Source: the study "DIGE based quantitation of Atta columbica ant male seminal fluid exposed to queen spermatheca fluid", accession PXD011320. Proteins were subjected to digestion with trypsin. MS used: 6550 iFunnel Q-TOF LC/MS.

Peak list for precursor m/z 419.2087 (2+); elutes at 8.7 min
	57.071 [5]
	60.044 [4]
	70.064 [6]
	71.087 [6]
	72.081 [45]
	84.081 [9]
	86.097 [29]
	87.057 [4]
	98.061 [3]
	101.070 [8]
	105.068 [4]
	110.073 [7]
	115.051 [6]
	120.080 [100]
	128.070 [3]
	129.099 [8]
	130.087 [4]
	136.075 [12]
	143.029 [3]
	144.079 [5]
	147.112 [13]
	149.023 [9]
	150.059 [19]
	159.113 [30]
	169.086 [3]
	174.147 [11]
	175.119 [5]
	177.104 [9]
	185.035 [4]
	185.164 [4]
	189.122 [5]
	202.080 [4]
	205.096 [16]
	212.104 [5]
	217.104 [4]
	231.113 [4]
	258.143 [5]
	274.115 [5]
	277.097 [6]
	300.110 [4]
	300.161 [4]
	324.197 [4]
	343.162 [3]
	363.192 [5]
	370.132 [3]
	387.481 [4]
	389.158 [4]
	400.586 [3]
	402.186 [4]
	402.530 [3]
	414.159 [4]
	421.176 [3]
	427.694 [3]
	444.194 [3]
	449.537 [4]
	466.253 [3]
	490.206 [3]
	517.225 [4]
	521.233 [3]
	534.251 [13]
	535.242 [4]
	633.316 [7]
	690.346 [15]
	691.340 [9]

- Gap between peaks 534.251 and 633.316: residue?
  Difference 99.065, in line with valine (V) (residue mass 99.068).

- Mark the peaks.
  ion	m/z
y1+	147.112
y3+	363.192
y5+	534.251
y6+	633.316
y7+	690.346
b2+	205.096
y1-NH3+	130.087
y2-H2O+	258.143
y5-NH3+	517.225
a2+	177.104
imm S	60.044
imm V	72.081
imm K-NH3	84.081
imm F	120.080

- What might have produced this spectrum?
  FGVNGSEK (prob. 0.98)